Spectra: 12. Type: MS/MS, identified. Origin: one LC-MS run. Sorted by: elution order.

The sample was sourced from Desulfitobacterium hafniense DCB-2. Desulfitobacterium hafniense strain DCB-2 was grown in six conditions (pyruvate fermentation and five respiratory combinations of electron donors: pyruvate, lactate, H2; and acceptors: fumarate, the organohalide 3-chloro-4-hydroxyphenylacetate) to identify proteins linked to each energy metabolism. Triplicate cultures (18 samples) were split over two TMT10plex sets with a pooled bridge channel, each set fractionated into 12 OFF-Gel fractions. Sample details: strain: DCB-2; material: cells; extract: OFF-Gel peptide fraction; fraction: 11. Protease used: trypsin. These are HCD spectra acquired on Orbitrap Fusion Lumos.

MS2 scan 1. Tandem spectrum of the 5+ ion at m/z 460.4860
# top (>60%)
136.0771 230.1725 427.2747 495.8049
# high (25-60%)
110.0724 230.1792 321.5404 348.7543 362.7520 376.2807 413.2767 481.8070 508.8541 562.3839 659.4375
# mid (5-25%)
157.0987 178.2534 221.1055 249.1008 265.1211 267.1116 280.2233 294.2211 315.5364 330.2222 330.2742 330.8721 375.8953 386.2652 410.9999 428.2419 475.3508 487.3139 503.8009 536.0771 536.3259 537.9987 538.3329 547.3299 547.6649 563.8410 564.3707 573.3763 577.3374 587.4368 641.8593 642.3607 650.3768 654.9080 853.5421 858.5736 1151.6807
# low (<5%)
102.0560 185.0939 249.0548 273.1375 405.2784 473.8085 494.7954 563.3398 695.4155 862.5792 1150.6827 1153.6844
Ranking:
* (+229.16)-K(+229.16)HEHYEK(+229.16)PSVK(+229.16) | 0.99
Protein's organism: Desulfitobacterium hafniense
Ion assignments: 102.0560 imm. E, 110.0724 imm. H, 136.0771 imm. Y, 157.0987 int. PS-CO, 185.0939 int. PS, 230.1725 cleaved tag, 249.1008 int. HE-H2O, 267.1116 int. HE, 294.2211 b1^2+, 330.2222 y4^2+, 330.8721 b4^3+, 362.7520 b2^2+, 376.2807 y1, 427.2747 b3^2+, 428.2419 b6^3+, 475.3508 y2, 487.3139 int. EK(+229.16), 495.8049 b4^2+, 508.8541 y5^2+, 547.3299 b7^3+, 562.3839 y3, 564.3707 y6-H2O^2+, 573.3763 y6^2+, 577.3374 b5^2+, 587.4368 b1, 641.8593 b6^2+, 642.3607 b6^2+ M+1, 650.3768 int. YEK(+229.16), 654.9080 y7^2+, 659.4375 y4, 853.5421 b3

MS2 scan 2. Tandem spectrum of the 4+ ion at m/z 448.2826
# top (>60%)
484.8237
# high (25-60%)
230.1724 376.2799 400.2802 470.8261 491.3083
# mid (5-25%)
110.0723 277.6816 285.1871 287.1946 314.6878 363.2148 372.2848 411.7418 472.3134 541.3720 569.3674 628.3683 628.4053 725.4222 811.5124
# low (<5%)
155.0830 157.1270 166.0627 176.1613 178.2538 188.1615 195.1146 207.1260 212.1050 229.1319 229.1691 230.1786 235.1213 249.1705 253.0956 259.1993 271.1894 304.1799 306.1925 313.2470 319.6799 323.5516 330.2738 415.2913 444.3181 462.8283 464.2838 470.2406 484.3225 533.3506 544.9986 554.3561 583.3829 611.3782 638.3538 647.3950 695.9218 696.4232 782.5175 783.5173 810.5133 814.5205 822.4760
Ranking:
* (+229.16)-GLPGGK(+229.16)PPHDK(+229.16) | 0.99
Protein's organism: Desulfitobacterium hafniense
Ion assignments: 110.0723 imm. H, 155.0830 int. PG, 195.1146 int. PP, 207.1260 int. PH-CO, 212.1050 int. PGG, 230.1724 cleaved tag, 235.1213 int. PH, 253.0956 int. HD, 259.1993 a1, 287.1946 b1, 314.6878 y3^2+, 363.2148 y4^2+, 372.2848 a2, 376.2799 y1, 400.2802 b2, 411.7418 y5^2+, 415.2913 int. GK(+229.16), 464.2838 y9^3+, 472.3134 int. GGK(+229.16), 484.8237 b6^2+, 491.3083 y2, 533.3506 b7^2+, 554.3561 b4, 569.3674 int. PGGK(+229.16), 583.3829 a5, 611.3782 b5, 628.3683 y3, 647.3950 y8^2+, 695.9218 y9^2+, 696.4232 y9^2+ M+1, 725.4222 y4, 822.4760 y5

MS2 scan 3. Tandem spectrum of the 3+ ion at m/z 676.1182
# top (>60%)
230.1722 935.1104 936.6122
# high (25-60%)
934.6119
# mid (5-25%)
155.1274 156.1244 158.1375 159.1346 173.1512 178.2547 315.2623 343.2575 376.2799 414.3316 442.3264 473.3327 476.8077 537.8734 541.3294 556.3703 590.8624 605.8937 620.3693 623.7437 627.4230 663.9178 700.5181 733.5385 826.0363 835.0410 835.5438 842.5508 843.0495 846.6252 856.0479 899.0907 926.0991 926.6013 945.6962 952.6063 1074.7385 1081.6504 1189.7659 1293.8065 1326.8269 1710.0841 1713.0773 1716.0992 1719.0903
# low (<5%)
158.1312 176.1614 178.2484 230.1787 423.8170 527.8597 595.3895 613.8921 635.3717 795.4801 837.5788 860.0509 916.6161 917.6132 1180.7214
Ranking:
* (+229.16)-IK(+229.16)HDEVLK(+229.16)K(+229.16) | 0.99
Protein's organism: Desulfitobacterium hafniense
Ion assignments: 230.1722 cleaved tag, 315.2623 a1, 343.2575 b1, 376.2799 y1, 423.8170 y3^2+, 476.8077 b4^2+, 537.8734 y5^2+, 541.3294 b5^2+, 590.8624 b6^2+, 595.3895 y6^2+, 663.9178 y7^2+, 700.5181 b2, 733.5385 y2, 826.0363 b8^2+, 837.5788 b3, 842.5508 y8^2+, 843.0495 y8^2+ M+1, 846.6252 y3, 945.6962 y4, 952.6063 b4, 1074.7385 y5, 1081.6504 b5, 1180.7214 b6, 1189.7659 y6, 1293.8065 b7, 1326.8269 y7

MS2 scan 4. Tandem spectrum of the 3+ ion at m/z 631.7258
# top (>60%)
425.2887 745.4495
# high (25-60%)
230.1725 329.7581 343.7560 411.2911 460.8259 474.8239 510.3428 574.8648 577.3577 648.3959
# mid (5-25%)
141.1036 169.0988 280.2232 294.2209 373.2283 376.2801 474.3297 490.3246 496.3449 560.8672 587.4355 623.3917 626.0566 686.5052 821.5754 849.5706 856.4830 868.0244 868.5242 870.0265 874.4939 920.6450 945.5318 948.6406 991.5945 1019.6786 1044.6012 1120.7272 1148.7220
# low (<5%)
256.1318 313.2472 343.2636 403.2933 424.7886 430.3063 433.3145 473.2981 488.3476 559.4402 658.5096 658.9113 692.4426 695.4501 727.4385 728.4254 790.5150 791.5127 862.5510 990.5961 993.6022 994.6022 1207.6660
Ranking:
* (+229.16)-K(+229.16)VYVAEPASNK(+229.16) | 0.99
Protein's organism: Desulfitobacterium hafniense
Ion assignments: 141.1036 int. PA-CO, 169.0988 int. PA, 230.1725 cleaved tag, 256.1318 int. PAS, 294.2209 b1^2+, 343.7560 b2^2+, 373.2283 y5^2+, 376.2801 y1, 425.2887 b3^2+, 473.2981 y2-NH3, 474.8239 b4^2+, 490.3246 y2, 510.3428 b5^2+, 559.4402 a1, 574.8648 b6^2+, 577.3577 y3, 587.4355 b1, 623.3917 b7^2+, 626.0566 prec-NH3^3+, 648.3959 y4, 658.5096 a2, 658.9113 b8^2+, 686.5052 b2, 727.4385 y5-H2O, 728.4254 y5-NH3, 745.4495 y5, 821.5754 a3, 849.5706 b3, 856.4830 y6-H2O, 874.4939 y6, 920.6450 a4, 945.5318 y7, 948.6406 b4, 1019.6786 b5, 1044.6012 y8, 1120.7272 a6, 1148.7220 b6, 1207.6660 y9

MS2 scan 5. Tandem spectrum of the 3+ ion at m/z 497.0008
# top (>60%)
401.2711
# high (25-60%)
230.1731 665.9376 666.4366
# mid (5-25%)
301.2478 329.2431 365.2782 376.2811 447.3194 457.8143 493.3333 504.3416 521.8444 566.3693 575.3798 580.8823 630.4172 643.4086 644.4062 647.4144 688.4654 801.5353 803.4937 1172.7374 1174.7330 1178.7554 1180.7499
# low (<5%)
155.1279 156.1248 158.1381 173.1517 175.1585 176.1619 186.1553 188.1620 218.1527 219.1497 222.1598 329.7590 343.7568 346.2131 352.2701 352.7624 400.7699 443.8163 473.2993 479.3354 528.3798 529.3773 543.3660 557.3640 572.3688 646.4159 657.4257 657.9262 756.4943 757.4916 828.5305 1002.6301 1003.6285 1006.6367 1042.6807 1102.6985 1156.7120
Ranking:
* (+229.16)-VK(+229.16)DIAGAK(+229.16) | 0.99
Protein's organism: Desulfitobacterium hafniense
Ion assignments: 230.1731 cleaved tag, 301.2478 a1, 329.2431 b1, 343.7568 b2^2+, 376.2811 y1, 401.2711 b3^2+, 447.3194 y2, 457.8143 b4^2+, 473.2993 int. K(+229.16)D, 493.3333 b5^2+, 504.3416 y3, 521.8444 b6^2+, 557.3640 b7^2+, 572.3688 y7-NH3^2+, 575.3798 y4, 580.8823 y7^2+, 657.4257 int. K(+229.16)DIA, 688.4654 y5, 801.5353 b3, 803.4937 y6, 1042.6807 b6

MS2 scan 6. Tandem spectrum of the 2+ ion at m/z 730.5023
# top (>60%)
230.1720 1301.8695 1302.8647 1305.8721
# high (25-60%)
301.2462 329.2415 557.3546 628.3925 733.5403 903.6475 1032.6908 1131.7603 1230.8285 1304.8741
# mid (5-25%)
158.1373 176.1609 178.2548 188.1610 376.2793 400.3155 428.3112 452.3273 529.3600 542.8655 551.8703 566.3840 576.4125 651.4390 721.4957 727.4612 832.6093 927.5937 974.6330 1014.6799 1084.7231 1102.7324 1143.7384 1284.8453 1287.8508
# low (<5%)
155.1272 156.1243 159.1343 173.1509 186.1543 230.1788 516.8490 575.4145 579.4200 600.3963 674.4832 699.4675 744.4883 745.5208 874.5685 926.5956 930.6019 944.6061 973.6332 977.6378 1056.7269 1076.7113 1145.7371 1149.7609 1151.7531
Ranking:
* (+229.16)-VVEAVK(+229.16)K(+229.16) | 0.99
Protein's organism: Desulfitobacterium hafniense
Ion assignments: 230.1720 cleaved tag, 301.2462 a1, 329.2415 b1, 376.2793 y1, 400.3155 a2, 428.3112 b2, 452.3273 y4^2+, 516.8490 y5^2+, 529.3600 a3, 542.8655 b6^2+, 557.3546 b3, 566.3840 y6^2+, 600.3963 a4, 628.3925 b4, 699.4675 a5, 721.4957 prec-H2O^2+, 727.4612 b5, 733.5403 y2, 832.6093 y3, 903.6475 y4, 1014.6799 y5-H2O, 1032.6908 y5, 1056.7269 a6, 1084.7231 b6, 1131.7603 y6

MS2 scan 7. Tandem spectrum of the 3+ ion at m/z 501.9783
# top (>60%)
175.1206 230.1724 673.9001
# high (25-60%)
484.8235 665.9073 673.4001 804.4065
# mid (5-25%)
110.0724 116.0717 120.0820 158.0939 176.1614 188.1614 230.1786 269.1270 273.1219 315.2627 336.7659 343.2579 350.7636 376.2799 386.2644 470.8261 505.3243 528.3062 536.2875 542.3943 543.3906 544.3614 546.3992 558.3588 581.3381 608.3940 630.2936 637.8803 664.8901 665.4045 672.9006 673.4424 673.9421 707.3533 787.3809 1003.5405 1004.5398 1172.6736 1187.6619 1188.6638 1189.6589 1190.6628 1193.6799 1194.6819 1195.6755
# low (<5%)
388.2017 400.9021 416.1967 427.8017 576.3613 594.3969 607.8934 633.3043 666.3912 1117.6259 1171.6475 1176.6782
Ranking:
* (+229.16)-IK(+229.16)PGNFVDR | 0.99
Protein's organism: Desulfitobacterium hafniense
Ion assignments: 120.0820 imm. F, 158.0939 y1-NH3, 175.1206 y1, 230.1724 cleaved tag, 269.1270 int. PGN, 273.1219 y2-NH3, 315.2627 a1, 343.2579 b1, 350.7636 b2^2+, 416.1967 int. PGNF, 427.8017 b4^2+, 484.8235 b5^2+, 536.2875 y4, 558.3588 b6^2+, 581.3381 y8^2+, 607.8934 b7^2+, 608.3940 b7^2+ M+1, 630.2936 int. PGNFVD, 633.3043 y5-NH3, 665.4045 b8^2+, 665.9073 b8^2+ M+1, 707.3533 y6, 787.3809 y7-NH3, 804.4065 y7

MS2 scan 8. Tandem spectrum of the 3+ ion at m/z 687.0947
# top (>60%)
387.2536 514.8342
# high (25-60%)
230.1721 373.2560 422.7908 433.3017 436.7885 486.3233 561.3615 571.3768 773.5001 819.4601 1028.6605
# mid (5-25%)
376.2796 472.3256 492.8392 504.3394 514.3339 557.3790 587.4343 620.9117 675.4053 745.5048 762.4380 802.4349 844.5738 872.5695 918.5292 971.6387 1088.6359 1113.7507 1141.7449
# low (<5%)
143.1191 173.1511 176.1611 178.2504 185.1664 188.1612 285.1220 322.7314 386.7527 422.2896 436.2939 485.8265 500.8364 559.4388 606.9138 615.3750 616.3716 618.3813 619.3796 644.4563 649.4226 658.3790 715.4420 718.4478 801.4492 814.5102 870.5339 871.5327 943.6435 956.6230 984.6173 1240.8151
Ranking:
* (+229.16)-K(+229.16)GEVVGLVGSNGAGK(+229.16) | 0.99
Protein's organism: Desulfitobacterium hafniense
Ion assignments: 230.1721 cleaved tag, 322.7314 b2^2+, 376.2796 y1, 387.2536 b3^2+, 433.3017 y2, 436.7885 b4^2+, 486.3233 b5^2+, 504.3394 y3, 514.8342 b6^2+, 559.4388 a1, 561.3615 y4, 571.3768 b7^2+, 587.4343 b1, 620.9117 b8^2+, 644.4563 b2, 649.4226 b9^2+, 658.3790 y5-NH3, 675.4053 y5, 745.5048 a3, 762.4380 y6, 773.5001 b3, 801.4492 y7-H2O, 802.4349 y7-NH3, 819.4601 y7, 844.5738 a4, 872.5695 b4, 918.5292 y8, 943.6435 a5, 971.6387 b5, 1028.6605 b6, 1088.6359 y10, 1113.7507 a7, 1141.7449 b7, 1240.8151 b8

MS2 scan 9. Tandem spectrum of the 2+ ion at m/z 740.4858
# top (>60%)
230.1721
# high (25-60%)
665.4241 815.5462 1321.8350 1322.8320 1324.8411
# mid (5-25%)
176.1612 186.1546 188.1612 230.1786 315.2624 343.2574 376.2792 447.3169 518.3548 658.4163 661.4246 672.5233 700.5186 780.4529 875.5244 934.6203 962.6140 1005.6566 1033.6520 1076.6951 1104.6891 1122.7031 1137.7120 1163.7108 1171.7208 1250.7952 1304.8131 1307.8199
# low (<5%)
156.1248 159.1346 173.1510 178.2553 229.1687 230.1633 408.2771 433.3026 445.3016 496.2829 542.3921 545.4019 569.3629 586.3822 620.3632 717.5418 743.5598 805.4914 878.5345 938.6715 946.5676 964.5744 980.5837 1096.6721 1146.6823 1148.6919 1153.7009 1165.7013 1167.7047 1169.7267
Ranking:
* (+229.16)-LK(+229.16)DFAAK(+229.16) | 0.99
Protein's organism: Desulfitobacterium hafniense
Ion assignments: 230.1721 cleaved tag, 315.2624 a1, 343.2574 b1, 376.2792 y1, 447.3169 y2, 518.3548 y3, 569.3629 y6^2+, 620.3632 int. K(+229.16)DF, 665.4241 y4, 672.5233 a2, 700.5186 b2, 780.4529 y5, 815.5462 b3, 934.6203 a4, 962.6140 b4, 1005.6566 a5, 1033.6520 b5, 1076.6951 a6, 1104.6891 b6, 1137.7120 y6

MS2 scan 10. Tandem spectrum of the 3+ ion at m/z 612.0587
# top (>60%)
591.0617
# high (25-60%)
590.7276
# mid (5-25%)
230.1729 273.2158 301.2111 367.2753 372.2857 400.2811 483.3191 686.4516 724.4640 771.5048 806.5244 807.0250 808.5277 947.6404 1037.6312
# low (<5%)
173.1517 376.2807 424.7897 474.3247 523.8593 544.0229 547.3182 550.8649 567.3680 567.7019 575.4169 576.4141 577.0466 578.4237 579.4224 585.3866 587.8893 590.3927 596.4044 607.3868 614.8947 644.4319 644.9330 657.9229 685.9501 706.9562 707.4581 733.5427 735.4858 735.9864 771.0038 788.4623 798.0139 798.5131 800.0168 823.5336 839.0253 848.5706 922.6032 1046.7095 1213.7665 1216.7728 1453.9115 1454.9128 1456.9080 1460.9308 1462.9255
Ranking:
* (+229.16)-AVM(+15.99)LQVVDK(+229.16)K(+229.16) | 0.99
Protein's organism: Desulfitobacterium hafniense
Ion assignments: 230.1729 cleaved tag, 273.2158 a1, 301.2111 b1, 367.2753 y2^2+, 372.2857 a2, 376.2807 y1, 400.2811 b2, 424.7897 y3^2+, 474.3247 y4^2+, 483.3191 b3-CH4SO, 523.8593 y5^2+, 547.3182 b3, 587.8893 y6^2+, 590.7276 prec-CH4SO^3+, 596.4044 b4-CH4SO, 644.4319 y7^2+, 644.9330 y7^2+ M+1, 724.4640 b5-CH4SO, 733.5427 y2, 788.4623 b5, 823.5336 b6-CH4SO, 848.5706 y3, 922.6032 b7-CH4SO, 947.6404 y4, 1037.6312 b8-CH4SO, 1046.7095 y5

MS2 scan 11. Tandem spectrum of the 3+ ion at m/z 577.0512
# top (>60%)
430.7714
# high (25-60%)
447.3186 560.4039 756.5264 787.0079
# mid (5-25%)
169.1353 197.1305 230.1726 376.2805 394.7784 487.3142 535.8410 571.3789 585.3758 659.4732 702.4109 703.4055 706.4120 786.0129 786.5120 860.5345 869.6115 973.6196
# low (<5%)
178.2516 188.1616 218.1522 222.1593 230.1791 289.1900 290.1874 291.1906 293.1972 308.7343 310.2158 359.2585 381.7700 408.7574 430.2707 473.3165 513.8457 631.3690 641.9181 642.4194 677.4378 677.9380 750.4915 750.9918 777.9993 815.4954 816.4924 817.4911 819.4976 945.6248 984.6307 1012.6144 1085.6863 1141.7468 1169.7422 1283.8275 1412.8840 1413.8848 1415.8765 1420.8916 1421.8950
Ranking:
* (+229.16)-GK(+229.16)TDLPVIAK(+229.16) | 0.99
Protein's organism: Desulfitobacterium hafniense
Ion assignments: 169.1353 int. PV-CO, 197.1305 int. PV, 230.1726 cleaved tag, 310.2158 int. LPV, 376.2805 y1, 430.7714 b4^2+, 447.3186 y2, 487.3142 b5^2+, 535.8410 b6^2+, 560.4039 y3, 571.3789 prec-NH3^3+, 585.3758 b7^2+, 641.9181 b8^2+, 642.4194 b8^2+ M+1, 659.4732 y4, 677.4378 b9^2+, 677.9380 b9^2+ M+1, 756.5264 y5, 860.5345 b4, 869.6115 y6, 945.6248 a5, 973.6196 b5, 1085.6863 y8, 1141.7468 a7, 1169.7422 b7

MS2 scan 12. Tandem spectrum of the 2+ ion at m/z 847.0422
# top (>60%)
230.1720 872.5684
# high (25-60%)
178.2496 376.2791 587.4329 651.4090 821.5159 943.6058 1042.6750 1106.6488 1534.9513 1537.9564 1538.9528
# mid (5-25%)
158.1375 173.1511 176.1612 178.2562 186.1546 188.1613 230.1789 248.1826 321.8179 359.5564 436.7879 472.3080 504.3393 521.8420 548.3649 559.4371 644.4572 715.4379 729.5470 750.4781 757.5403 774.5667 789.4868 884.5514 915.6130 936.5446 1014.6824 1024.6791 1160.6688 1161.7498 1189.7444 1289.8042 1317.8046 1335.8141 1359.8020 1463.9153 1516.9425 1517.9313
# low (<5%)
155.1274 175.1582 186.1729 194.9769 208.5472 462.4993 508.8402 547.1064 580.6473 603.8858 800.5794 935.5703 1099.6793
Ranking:
* (+229.16)-K(+229.16)GLDAVFQK(+229.16) | 0.99
Protein's organism: Desulfitobacterium hafniense
Ion assignments: 230.1720 cleaved tag, 376.2791 y1, 436.7879 b4^2+, 472.3080 b5^2+, 504.3393 y2, 521.8420 b6^2+, 559.4371 a1, 587.4329 b1, 644.4572 b2, 651.4090 y3, 729.5470 a3, 750.4781 y4, 757.5403 b3, 821.5159 y5, 872.5684 b4, 915.6130 a5, 936.5446 y6, 943.6058 b5, 1014.6824 a6, 1042.6750 b6, 1106.6488 y8, 1161.7498 a7, 1189.7444 b7, 1289.8042 a8, 1317.8046 b8